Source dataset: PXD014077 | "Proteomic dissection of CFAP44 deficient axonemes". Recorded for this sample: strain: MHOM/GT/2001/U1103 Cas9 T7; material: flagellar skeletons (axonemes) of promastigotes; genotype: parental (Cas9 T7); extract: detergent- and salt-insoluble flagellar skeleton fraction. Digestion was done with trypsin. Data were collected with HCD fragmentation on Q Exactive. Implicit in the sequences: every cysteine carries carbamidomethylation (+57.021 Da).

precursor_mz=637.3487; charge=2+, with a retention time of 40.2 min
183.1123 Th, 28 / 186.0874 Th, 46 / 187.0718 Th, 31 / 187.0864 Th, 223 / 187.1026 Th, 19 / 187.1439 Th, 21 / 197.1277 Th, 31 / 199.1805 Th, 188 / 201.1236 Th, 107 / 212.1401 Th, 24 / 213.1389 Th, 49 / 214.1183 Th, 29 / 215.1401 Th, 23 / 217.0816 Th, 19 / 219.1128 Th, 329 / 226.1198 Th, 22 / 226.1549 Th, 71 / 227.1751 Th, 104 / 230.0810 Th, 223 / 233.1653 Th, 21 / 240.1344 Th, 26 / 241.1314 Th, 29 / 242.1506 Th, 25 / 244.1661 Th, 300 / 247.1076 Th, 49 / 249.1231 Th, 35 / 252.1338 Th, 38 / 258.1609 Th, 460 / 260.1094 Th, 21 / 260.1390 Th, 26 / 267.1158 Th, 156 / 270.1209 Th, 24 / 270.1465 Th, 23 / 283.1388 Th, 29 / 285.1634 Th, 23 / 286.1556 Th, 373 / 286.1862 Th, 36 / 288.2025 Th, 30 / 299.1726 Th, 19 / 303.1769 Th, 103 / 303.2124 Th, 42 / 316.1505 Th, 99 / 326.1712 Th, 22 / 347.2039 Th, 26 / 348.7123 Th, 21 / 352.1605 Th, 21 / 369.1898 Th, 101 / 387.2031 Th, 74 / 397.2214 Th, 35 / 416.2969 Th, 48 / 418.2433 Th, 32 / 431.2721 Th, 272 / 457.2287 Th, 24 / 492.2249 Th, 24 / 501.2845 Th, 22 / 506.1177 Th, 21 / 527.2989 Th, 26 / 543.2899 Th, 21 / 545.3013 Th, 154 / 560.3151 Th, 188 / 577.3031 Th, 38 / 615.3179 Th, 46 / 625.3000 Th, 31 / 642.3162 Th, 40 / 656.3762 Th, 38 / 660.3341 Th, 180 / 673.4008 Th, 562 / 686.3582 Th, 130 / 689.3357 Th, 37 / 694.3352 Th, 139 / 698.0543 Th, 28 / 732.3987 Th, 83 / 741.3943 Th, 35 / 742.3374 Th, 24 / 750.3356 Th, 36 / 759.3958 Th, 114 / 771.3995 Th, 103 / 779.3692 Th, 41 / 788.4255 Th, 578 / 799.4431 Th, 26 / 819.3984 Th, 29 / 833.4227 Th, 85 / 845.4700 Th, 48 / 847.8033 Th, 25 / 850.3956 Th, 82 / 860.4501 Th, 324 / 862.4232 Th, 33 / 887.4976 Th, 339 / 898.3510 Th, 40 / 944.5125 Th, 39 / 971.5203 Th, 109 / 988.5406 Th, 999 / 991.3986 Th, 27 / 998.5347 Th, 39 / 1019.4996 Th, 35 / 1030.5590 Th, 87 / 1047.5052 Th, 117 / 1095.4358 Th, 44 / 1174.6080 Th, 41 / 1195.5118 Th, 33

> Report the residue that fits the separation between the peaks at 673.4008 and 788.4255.
The two peaks differ by 115.0247; this matches aspartate (D), residue mass 115.0269.

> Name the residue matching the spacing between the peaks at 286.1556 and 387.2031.
They sit 101.0475 apart, and that matches threonine (T) (residue mass 101.0477).

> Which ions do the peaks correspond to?
303.21 is y2 +RK | 431.27 is y3 +Q | 560.32 is y4 +E | 673.40 is y5 +L | 788.43 is y6 +D | 887.50 is y7 +V | 988.54 is y8 +T | 1174.61 is y9 +W | 286.16 is b2 +VW | 387.20 is b3 +T | 286.19 is y2-NH3 | 543.29 is y4-NH3 | 656.38 is y5-NH3 | 771.40 is y6-NH3 | 971.52 is y8-NH3 | 369.19 is b3-H2O | 258.16 is a2 | 183.11 is int(TV-H2O) | 201.12 is int(TV) | 316.15 is int(TVD) | 457.23 is int(VDLE)

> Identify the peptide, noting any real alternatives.
VWTVDLEQRK
Probability: 0.99
Competing matches: none in contention

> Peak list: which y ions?
y2, y3, y4, y5, y6, y7, y8 and y9.